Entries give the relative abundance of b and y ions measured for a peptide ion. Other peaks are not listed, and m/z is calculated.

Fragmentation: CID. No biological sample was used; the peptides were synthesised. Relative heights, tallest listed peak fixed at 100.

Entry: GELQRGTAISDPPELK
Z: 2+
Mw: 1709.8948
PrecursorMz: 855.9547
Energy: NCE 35
1128.564/100% <b11>
583.345/79% <y5>
584.315/25% <b5>
486.292/2% <y4>
762.923/2% <y14++>
782.902/2% <b15++>
926.505/1% <b9>
1451.713/1% <b14>

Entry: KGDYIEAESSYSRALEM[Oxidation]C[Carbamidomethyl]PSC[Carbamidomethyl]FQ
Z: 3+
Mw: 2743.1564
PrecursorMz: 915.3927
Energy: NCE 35
1053.959/100% <b18++>
835.905/84% <b15++>
1226.017/74% <b21++>
973.944/73% <b17++>
900.426/39% <b16++>
638.260/34% <y5>
1146.001/28% <b20++>
798.291/26% <y6>
743.844/18% <b13++>
1074.369/16% <y8>
945.326/15% <y7>
779.363/13% <b14++>
294.145/8% <y2>
1102.485/8% <b19++>
454.175/5% <y3>
906.420/5% <b8>
1187.453/4% <y9>
1258.490/4% <y10>
751.315/3% <y12++>
876.363/3% <y14++>
1080.484/3% <b10>
1243.548/3% <b11>
541.208/2% <y4>
706.341/2% <b6>
707.799/2% <y11++>
777.378/2% <b7>
1084.440/2% <y18++>
1222.514/2% <y20++>
622.278/1% <b11++>
665.794/1% <b12++>
832.847/1% <y13++>
984.400/1% <y16++>
993.452/1% <b9>
1140.982/1% <y19++>
1308.538/1% <y22++>

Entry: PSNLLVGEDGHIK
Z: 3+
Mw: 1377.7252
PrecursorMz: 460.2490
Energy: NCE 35
755.368/100% <y7>
525.303/86% <b5>
378.188/50% <y7++>
427.722/46% <y8++>
412.219/42% <b4>
569.304/33% <y5>
854.437/26% <y8>
624.372/25% <b6>
560.275/22% <b11++>
641.344/16% <y12++>
698.347/15% <y6>
454.277/13% <y4>
616.817/10% <b12++>
597.828/8% <y11++>
260.197/6% <y2>
285.156/6% <y5++>
299.135/6% <b3>
227.642/4% <y4++>
349.677/4% <y6++>
484.264/4% <y9++>
147.113/3% <y1>
185.092/3% <b2>
681.393/3% <b7>
397.256/2% <y3>
540.806/2% <y10++>
925.463/2% <b9>
967.521/1% <y9>

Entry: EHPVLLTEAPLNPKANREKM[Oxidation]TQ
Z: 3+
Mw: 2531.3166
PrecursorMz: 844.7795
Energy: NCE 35
1133.615/100% <y20++>
922.441/29% <y7>
979.012/22% <y17++>
1035.554/15% <y18++>
807.425/13% <y14++>
771.906/11% <y13++>
871.946/9% <y15++>
1085.089/4% <y19++>
267.109/3% <b2>
689.398/3% <b6>
808.398/3% <y6>
576.314/2% <b5>
609.817/2% <y10++>
790.446/2% <b7>
862.970/1% <b16++>
919.488/1% <b8>
990.525/1% <b9>
1218.626/1% <y10>

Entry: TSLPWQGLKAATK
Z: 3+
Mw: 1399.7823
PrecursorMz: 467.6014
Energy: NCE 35
550.317/100% <y10++>
606.859/88% <y11++>
650.375/16% <y12++>
189.087/9% <b2>
518.330/3% <y5>
302.171/2% <b3>
501.790/2% <y9++>
541.803/2% <b10++>
585.303/2% <b5>
688.435/2% <y7>
344.721/1% <y7++>